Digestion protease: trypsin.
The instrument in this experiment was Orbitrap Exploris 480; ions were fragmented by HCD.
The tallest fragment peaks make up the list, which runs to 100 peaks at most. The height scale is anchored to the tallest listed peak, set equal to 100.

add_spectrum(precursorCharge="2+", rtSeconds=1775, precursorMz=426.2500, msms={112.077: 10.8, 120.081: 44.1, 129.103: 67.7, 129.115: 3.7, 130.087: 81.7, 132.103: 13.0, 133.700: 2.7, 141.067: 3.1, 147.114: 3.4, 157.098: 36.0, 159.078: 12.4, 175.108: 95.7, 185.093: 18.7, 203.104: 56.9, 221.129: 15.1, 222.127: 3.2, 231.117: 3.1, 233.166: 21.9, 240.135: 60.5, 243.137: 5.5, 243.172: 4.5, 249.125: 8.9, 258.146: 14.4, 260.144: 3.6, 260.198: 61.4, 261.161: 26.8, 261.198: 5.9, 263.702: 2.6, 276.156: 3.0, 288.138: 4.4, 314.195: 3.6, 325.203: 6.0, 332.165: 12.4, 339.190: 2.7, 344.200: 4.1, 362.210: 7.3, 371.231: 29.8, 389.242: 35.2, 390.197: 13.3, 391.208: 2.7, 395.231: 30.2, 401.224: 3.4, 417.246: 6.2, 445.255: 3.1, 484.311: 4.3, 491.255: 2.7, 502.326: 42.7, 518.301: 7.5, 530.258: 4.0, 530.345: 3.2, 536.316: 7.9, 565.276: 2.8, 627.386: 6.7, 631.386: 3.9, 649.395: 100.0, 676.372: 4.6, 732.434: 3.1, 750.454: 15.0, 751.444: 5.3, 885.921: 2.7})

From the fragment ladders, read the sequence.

At charge 2+, a precursor m/z of 426.2500 gives a neutral mass of 850.485 Da.

The y series is read from the C-terminus and starts from water plus a proton (19.018):
y1 132.103: +113.085 = L/I
y2 260.198: +128.095 = K
y3 389.242: +129.044 = E
y4 502.326: +113.084 = L/I
y5 649.395: +147.069 = F
Step from the final y ion to the whole peptide (MH+): 202.10 = maybe T + T

Reading, N- to C-terminus: <gap 202.10>FLEKL (unresolved stretches are given as masses). I and L are not distinguished.

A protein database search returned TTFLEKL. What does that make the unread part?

TT weighs 202.095, for the gap of 202.10.
Peptide mass: 850.480 Da (calculated).

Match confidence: very high, 99%
Peaks accounted for:
ion	m/z
immonium F	120.08
y1	132.10
a2	175.11
b2-H2O	185.09
b2	203.10
internal-TF-CO	221.13
internal-FL-CO	233.17
internal-EK-H2O	240.14
internal-LE	243.14
y2-NH3	243.17
internal-TF	249.13
internal-EK	258.15
y2	260.20
internal-FL	261.16
y5++	325.20
b3-H2O	332.17
internal-TFL-H2O	344.20
internal-TFL	362.21
y3-H2O	371.23
y3	389.24
precursor-H2O++	417.25
y4-H2O	484.31
internal-TFLE	491.26
y4	502.33
internal-FLEK	518.30
y5-H2O	631.39
y5	649.40
y6-H2O	732.43